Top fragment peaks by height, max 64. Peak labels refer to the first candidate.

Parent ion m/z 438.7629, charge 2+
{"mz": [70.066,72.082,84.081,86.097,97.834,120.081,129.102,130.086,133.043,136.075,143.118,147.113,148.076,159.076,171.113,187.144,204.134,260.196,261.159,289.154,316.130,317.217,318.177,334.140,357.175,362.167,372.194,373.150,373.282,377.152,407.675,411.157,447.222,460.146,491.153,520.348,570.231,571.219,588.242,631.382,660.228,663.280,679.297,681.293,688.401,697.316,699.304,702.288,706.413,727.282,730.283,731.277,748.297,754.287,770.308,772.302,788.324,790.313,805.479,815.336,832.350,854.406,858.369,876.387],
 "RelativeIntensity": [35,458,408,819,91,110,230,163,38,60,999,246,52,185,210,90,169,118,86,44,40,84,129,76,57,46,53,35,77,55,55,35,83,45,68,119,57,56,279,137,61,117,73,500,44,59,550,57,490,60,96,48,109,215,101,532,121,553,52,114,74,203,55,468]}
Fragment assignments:
143.118: a2
86.097: imm(L/I)
706.413: y5
72.082: imm(V)
84.081: imm(K-NH3)
147.113: y1
129.102: y1-H2O
171.113: b2
130.086: y1-NH3
520.348: y4
260.196: y2
120.081: imm(F)
447.222: int E[Carbamidomethyl]FL
373.282: y3
357.175: b3
805.479: y6
688.401: y5-H2O
First choice: AVE[Carbamidomethyl]FLLK, 0.90
Modified residues: carbamidomethylation on E3 | Cleavages seen: 6 of 6 | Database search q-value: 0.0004 | Species: Flavobacterium johnsoniae | Measured neutral mass: 875.511 Da

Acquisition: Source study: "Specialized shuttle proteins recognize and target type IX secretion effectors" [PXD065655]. Sample organism: Flavobacterium johnsoniae. The study asks which PorP/SprF-like shuttle proteins recognize Type B C-terminal domains (CTDs) of type IX secretion substrates in Flavobacterium johnsoniae. Strains producing sfGFP fused to various CTDs, or periplasmic sfGFP as a control, were cross-linked and anti-GFP pull-downs were analysed by label-free quantitative proteomics, with three biological replicates each injected three times. Sample details: strain: CJ1827 (streptomycin-resistant derivative of ATCC 17061); material: cell lysate; medium: Casitone Yeast Extract (CYE); extract: anti-GFP co-immunoprecipitation after DSSO cross-linking. Proteins were digested with trypsin. The mass spectrometer used for acquisition was Q Exactive Plus. Processing: isotope clusters collapsed and converted to charge 1; other peaks left as measured.